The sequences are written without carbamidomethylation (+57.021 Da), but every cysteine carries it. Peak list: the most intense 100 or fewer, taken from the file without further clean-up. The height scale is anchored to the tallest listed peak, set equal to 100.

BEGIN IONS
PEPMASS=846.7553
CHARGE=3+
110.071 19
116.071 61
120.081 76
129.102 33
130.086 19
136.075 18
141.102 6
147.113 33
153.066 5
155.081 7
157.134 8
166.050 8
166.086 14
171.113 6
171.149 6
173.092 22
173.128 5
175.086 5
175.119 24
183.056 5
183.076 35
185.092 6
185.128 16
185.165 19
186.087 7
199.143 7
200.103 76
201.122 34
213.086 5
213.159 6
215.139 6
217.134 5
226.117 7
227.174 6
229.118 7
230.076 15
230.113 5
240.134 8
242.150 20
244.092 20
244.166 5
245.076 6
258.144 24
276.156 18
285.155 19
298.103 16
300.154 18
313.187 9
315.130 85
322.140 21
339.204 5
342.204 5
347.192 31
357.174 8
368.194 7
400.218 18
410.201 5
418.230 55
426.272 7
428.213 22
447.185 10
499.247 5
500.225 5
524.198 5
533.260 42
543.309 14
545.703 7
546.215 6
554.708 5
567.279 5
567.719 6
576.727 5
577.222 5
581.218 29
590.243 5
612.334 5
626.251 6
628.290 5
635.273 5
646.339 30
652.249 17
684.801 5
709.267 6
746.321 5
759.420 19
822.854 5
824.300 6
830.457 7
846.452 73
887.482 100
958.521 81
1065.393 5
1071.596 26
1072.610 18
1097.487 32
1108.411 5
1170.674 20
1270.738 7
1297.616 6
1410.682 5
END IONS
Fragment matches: 147.113 [y1]; 276.156 [y2]; 347.192 [y3]; 418.230 [y4]; 533.260 [y5]; 646.339 [y6]; 759.420 [y7]; 830.457 [y8]; 887.482 [y9]; 958.521 [y10]; 1071.596 [y11]; 1170.674 [y12]; 200.103 [b2]; 315.130 [b3]; 428.213 [b4]; 581.218 [b5]; 652.249 [b6]; 709.267 [b7]; 824.300 [b8]; 129.102 [y1-H2O]; 130.086 [y1-NH3]; 258.144 [y2-H2O]; 400.218 [y4-H2O]; 183.076 [b2-NH3]; 298.103 [b3-NH3]; 410.201 [b4-H2O]; 157.134 [internal-IA-CO]; 171.149 [internal-VV-CO]; 185.128 [internal-IA]; 185.165 [internal-VI-CO]; 199.143 [internal-VV]; 201.122 [internal-DI-CO]; 213.159 [internal-VI]; 227.174 [internal-LL]; 229.118 [internal-DI]; 230.076 [internal-GDG]; 242.150 [internal-IAG]; 244.092 [internal-QD]; 300.154 [internal-LDA]; 313.187 [internal-IAGA]; 342.204 [internal-LLD]; 357.174 [internal-QDI]
Candidate: AQDIEAGDGTTSVVVIAGALLDAAEK with an aluminium ion in place of three protons (+23.958 Da); the site is not settled
Conf.: probable
Competing matches: none found

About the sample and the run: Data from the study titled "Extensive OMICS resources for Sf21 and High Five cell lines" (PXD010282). The study's record names Spodoptera frugiperda and Trichoplusia ni. Sample details: strain: Sf21; material: cells; extract: tryptic peptides, high pH reversed-phase prefractionated; method: MaxQuant Andromeda peak list, HCD FTMS. Proteins were cut into peptides with trypsin. Fragment peaks have been charge-reduced to 1+ wherever their charge could be determined.